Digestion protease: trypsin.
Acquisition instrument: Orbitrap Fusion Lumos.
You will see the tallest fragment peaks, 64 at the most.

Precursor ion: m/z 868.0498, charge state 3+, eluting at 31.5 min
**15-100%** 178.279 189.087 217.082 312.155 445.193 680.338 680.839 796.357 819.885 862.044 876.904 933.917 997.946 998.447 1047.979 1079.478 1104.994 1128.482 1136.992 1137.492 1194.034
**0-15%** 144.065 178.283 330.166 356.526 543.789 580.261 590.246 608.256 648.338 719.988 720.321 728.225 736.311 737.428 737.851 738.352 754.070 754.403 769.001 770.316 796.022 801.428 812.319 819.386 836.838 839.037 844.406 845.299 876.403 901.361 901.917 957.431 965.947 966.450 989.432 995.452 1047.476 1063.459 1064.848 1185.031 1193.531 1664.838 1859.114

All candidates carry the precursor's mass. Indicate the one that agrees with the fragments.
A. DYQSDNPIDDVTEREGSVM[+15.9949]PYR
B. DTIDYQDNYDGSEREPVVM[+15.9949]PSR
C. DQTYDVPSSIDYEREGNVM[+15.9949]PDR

The answer is B, DTIDYQDNYDGSEREPVVM[+15.9949]PSR. Matching b and y ions: 0 for A, 18 for B and 1 for C.

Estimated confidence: 0.99
Peak identities: 801.428 (y_7), 543.789 (y_9^2), 680.338 (y_12^2), 737.851 (y_13^2), 819.386 (y_14^2), 876.403 (y_15^2), 933.917 (y_16^2), 997.946 (y_17^2), 1079.478 (y_18^2), 1136.992 (y_19^2), 1193.531 (y_20^2), 796.022 (y_20^3), 217.082 (b_2), 330.166 (b_3), 445.193 (b_4), 608.256 (b_5), 736.311 (b_6), 836.838 (b_14^2), 901.361 (b_15^2), 737.428 (y_7-CH4SO), 648.338 (y_12-CH4SO^2), 844.406 (y_15-CH4SO^2), 901.917 (y_16-CH4SO^2), 965.947 (y_17-CH4SO^2), 989.432 (y_17-NH3^2), 1047.476 (y_18-CH4SO^2), 1104.994 (y_19-CH4SO^2), 1128.482 (y_19-NH3^2), 1185.031 (y_20-NH3^2), 312.155 (b_3-H2O), 590.246 (b_5-H2O), 189.087 (a_2), 580.261 (a_5), 862.044 (parent-H2O^3), 680.839 (y_12^2 13C), 738.352 (y_13^2 13C), 796.357 (y_20^3 13C), 876.904 (y_15^2 13C), 966.450 (y_17-CH4SO^2 13C), 998.447 (y_17^2 13C), 1047.979 (y_18-CH4SO^2 13C), 1137.492 (y_19^2 13C), 1194.034 (y_20^2 13C)